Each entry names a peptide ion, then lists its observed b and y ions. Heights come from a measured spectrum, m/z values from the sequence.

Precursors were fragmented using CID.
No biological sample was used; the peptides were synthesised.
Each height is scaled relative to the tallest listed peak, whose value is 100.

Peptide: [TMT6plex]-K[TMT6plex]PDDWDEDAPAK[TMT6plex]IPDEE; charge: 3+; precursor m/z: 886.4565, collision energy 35
{294.218, 2.00} b1++
{400.258, 33.01} b3++
{457.771, 52.00} b4++
{489.183, 15.00} y4
{550.811, 3.00} b5++
{564.311, 14.00} y8++
{587.428, 10.00} b1
{599.829, 2.00} y9++
{602.267, 5.00} y5
{608.324, 38.99} b6++
{672.845, 9.00} b7++
{684.481, 2.00} b2
{721.864, 6.00} y11++
{730.359, 100.00} b8++
{765.877, 46.00} b9++
{799.508, 7.00} b3
{814.404, 6.00} b10++
{849.922, 5.00} b11++
{914.535, 6.00} b4
{959.525, 7.00} y6
{1028.551, 31.01} b12++
{1030.562, 6.00} y7
{1035.971, 2.00} y16++
{1085.093, 68.02} b13++
{1100.614, 1.00} b5
{1127.615, 37.99} y8
{1191.133, 1.00} b15++
{1198.652, 31.01} y9
{1215.641, 4.00} b6
{1255.655, 4.00} b16++
{1313.679, 4.00} y10
{1344.684, 1.00} b7
{1442.721, 8.00} y11
{1459.711, 7.00} b8
{1530.748, 8.00} b9
{1743.828, 6.00} y13
{1858.854, 3.00} y14

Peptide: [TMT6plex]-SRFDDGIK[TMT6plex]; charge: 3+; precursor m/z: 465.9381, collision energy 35
{237.155, 4.00} b2++
{310.690, 1.00} b3++
{368.203, 68.99} b4++
{376.276, 27.00} y1
{388.721, 1.00} y5++
{425.716, 100.00} b5++
{454.227, 6.00} b6++
{489.360, 4.00} y2
{510.769, 3.00} b7++
{546.381, 46.00} y3
{620.372, 34.01} b3
{661.408, 18.01} y4
{735.399, 1.00} b4
{850.426, 2.00} b5

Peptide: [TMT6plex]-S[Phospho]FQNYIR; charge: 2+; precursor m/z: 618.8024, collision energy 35
{175.119, 10.00} y1
{288.203, 13.00} y2
{397.169, 46.00} b1
{451.266, 30.00} y3
{544.237, 7.00} b2
{565.309, 42.99} y4
{672.296, 37.01} b3
{693.368, 24.00} y5
{786.339, 37.01} b4
{840.436, 100.00} y6
{949.402, 43.99} b5
{1062.486, 43.99} b6

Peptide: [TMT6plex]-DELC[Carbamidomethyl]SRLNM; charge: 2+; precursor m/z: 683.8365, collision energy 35
{264.101, 2.00} y2
{345.197, 26.00} b1
{447.220, 1.00} y7++
{474.240, 25.00} b2
{495.747, 33.01} b6++
{533.286, 2.00} y4
{552.289, 8.00} b7++
{587.324, 22.00} b3
{609.311, 100.00} b8++
{620.318, 9.00} y5
{747.354, 23.00} b4
{780.349, 10.00} y6
{834.386, 10.00} b5
{893.433, 27.00} y7
{1022.476, 26.00} y8
{1103.572, 1.00} b7

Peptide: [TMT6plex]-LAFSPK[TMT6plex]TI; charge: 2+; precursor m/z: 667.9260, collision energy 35
{343.254, 48.00} b1
{344.234, 2.00} y4++
{414.291, 48.00} b2
{496.803, 1.00} y7++
{551.855, 58.98} b6++
{561.360, 49.00} b3
{590.407, 9.00} y3
{602.379, 52.98} b7++
{648.392, 56.01} b4
{687.460, 79.98} y4
{774.492, 62.99} y5
{921.561, 71.00} y6
{992.598, 100.00} y7

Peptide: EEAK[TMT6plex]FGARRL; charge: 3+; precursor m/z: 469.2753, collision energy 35
{259.092, 20.01} b2
{286.685, 20.01} y5++
{288.203, 40.02} y2
{330.130, 80.04} b3
{360.219, 40.02} y6++
{417.732, 40.02} b5++
{444.304, 20.01} y3
{446.242, 20.01} b6++
{559.811, 100.00} b8++
{572.363, 20.01} y5
{574.367, 40.02} y8++
{638.888, 40.02} y9++
{687.387, 40.02} b4

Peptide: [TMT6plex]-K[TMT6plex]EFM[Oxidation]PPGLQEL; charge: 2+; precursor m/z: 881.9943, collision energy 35
{389.203, 1.00} y3
{554.317, 3.00} b5++
{587.428, 5.00} b1
{631.354, 7.00} b7++
{656.361, 18.01} y6
{687.896, 27.00} b8++
{716.471, 10.00} b2
{751.926, 35.01} b9++
{753.414, 100.00} y7
{816.447, 89.99} b10++
{863.539, 16.00} b3
{900.450, 3.00} y8
{1010.575, 73.00} b4
{1047.518, 2.00} y9
{1107.627, 3.00} b5
{1261.702, 1.00} b7
{1374.786, 8.00} b8

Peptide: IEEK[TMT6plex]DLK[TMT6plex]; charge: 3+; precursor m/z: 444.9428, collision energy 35
{188.642, 2.00} y1++
{243.134, 18.99} b2
{245.184, 1.00} y2++
{302.697, 2.00} y3++
{365.221, 16.00} b4++
{372.177, 11.00} b3
{376.276, 83.98} y1
{422.734, 26.00} b5++
{479.276, 41.99} b6++
{481.326, 34.01} y4++
{489.360, 18.99} y2
{545.847, 100.00} y5++
{604.387, 18.01} y3
{610.369, 18.99} y6++
{844.461, 2.00} b5

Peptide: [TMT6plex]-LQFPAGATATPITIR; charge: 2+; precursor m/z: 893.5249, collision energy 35
{343.254, 18.99} b1
{389.251, 1.00} y3
{471.313, 49.00} b2
{472.282, 7.00} y9++
{584.838, 2.00} y12++
{599.388, 12.00} y5
{618.381, 40.99} b3
{700.435, 5.00} y6
{715.434, 2.00} b4
{771.472, 5.00} y7
{786.471, 7.00} b5
{843.493, 6.00} b6
{872.520, 9.00} y8
{914.530, 8.00} b7
{943.557, 4.00} y9
{1000.579, 11.00} y10
{1015.577, 5.00} b8
{1071.616, 7.00} y11
{1086.615, 7.00} b9
{1168.668, 100.00} y12
{1187.662, 18.01} b10
{1315.737, 26.00} y13
{1397.799, 3.00} b12
{1443.795, 16.00} y14
{1498.847, 2.00} b13
{1611.931, 3.00} b14

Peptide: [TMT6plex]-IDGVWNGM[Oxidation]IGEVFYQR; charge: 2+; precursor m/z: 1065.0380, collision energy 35
{343.254, 9.09} b1
{458.281, 90.92} b2
{466.241, 4.54} y3
{515.303, 18.18} b3
{613.309, 13.64} y4
{614.371, 45.46} b4
{712.378, 22.73} y5
{800.450, 31.81} b5
{898.442, 18.18} y7
{914.493, 18.18} b6
{1011.526, 13.64} y8
{1215.583, 100.00} y10
{1515.705, 4.54} y12
{1516.767, 18.18} b12
{1671.795, 9.09} y14

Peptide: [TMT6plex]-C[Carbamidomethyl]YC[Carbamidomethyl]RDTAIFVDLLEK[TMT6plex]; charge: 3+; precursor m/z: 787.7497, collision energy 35
{376.276, 17.00} y1
{390.201, 1.00} b1
{473.295, 2.00} y6++
{492.715, 14.00} b5++
{505.318, 18.99} y2
{543.239, 12.00} b6++
{553.264, 1.00} b2
{578.758, 10.00} b7++
{603.371, 1.00} y8++
{618.402, 21.00} y3
{635.299, 11.00} b8++
{689.413, 2.00} y10++
{708.834, 34.01} b9++
{713.295, 3.00} b3
{731.486, 33.01} y4
{746.927, 4.00} y11++
{758.368, 26.00} b10++
{815.881, 100.00} b11++
{846.513, 18.01} y5
{872.423, 37.99} b12++
{928.965, 21.00} b13++
{945.582, 8.00} y6
{984.423, 3.00} b5
{986.524, 4.00} y14++
{993.487, 13.00} b14++
{1085.471, 2.00} b6
{1092.650, 8.00} y7
{1156.508, 2.00} b7
{1205.734, 2.00} y8
{1269.592, 3.00} b8
{1377.819, 2.00} y10
{1416.660, 4.00} b9

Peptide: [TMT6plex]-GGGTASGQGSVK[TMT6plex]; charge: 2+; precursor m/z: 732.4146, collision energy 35
{287.192, 11.83} b1
{344.213, 7.53} b2
{376.276, 100.00} y1
{401.235, 12.90} b3
{402.742, 2.15} y6++
{446.258, 1.07} y7++
{475.344, 47.31} y2
{481.777, 2.15} y8++
{502.282, 47.31} b4
{532.301, 1.07} y9++
{560.812, 7.53} y10++
{562.376, 19.36} y3
{573.319, 41.94} b5
{589.322, 6.45} y11++
{619.398, 61.28} y4
{660.351, 44.09} b6
{717.373, 40.87} b7
{747.456, 9.68} y5
{804.478, 54.83} y6
{845.431, 50.54} b8
{891.510, 62.35} y7
{902.453, 21.51} b9
{962.547, 49.46} y8
{989.485, 52.69} b10
{1063.594, 10.75} y9
{1088.553, 56.98} b11
{1120.616, 13.98} y10
{1177.637, 20.43} y11